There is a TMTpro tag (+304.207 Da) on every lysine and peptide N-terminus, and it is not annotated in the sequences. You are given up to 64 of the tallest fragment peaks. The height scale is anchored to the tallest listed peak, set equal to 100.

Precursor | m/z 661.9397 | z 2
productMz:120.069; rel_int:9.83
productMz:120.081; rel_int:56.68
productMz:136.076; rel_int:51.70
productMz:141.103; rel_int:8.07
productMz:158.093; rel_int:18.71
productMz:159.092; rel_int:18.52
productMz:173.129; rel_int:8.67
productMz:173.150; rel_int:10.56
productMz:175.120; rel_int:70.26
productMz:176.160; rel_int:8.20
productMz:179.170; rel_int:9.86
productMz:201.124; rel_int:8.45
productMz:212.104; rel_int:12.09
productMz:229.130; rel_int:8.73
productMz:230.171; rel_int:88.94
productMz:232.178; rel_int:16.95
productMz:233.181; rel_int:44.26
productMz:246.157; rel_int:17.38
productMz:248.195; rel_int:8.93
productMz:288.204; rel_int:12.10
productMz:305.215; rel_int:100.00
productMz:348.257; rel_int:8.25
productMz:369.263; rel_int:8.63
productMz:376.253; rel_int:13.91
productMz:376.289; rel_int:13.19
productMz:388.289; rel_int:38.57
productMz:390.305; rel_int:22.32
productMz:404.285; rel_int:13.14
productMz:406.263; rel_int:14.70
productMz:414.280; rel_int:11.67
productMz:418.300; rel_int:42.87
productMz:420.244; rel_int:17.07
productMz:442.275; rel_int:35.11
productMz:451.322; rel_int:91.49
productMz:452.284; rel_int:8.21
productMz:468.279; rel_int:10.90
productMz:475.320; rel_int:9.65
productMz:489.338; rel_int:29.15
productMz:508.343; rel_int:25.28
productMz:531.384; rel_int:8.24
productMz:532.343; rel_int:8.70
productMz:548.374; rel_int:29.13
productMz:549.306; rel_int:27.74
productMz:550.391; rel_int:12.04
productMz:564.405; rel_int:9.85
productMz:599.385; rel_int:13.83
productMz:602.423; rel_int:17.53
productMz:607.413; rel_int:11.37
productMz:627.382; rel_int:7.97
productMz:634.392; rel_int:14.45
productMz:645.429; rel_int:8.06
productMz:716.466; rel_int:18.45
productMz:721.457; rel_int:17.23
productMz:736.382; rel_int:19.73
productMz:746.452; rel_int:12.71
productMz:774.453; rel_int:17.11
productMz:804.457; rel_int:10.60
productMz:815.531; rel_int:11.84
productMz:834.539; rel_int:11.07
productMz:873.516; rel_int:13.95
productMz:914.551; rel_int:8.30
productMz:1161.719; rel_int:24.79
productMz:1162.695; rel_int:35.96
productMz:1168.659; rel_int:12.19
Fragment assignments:
* 451.322 = y1
* 508.343 = y2
* 607.413 = y3
* 721.457 = y4
* 418.300 = b1
* 531.384 = b2
* 602.423 = b3
* 716.466 = b4
* 815.531 = b5
* 390.305 = a1
* 305.215 = cleaved tag
Candidate peptides:
1. IIANVGK (prob. 0.99)
Elemental formula: C48[13C]14H109N11[15N]4O15 | Precursor mass error: +5.3 ppm | Intensity explained: 26% | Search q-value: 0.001 | From protein: Protein mono-ADP-ribosyltransferase PARP9 (Parp9, Q8CAS9) | Measured neutral mass: 1321.865 Da

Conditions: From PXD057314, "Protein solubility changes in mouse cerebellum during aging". The analysed material came from Mus musculus. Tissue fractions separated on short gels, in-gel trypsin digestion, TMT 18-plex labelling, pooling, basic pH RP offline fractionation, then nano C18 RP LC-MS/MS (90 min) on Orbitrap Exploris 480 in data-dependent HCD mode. The sample: run type: fraction series; material: cerebellum; fraction: 30. The protein sample was treated with trypsin for digestion. Instrument: Orbitrap Exploris 480, HCD.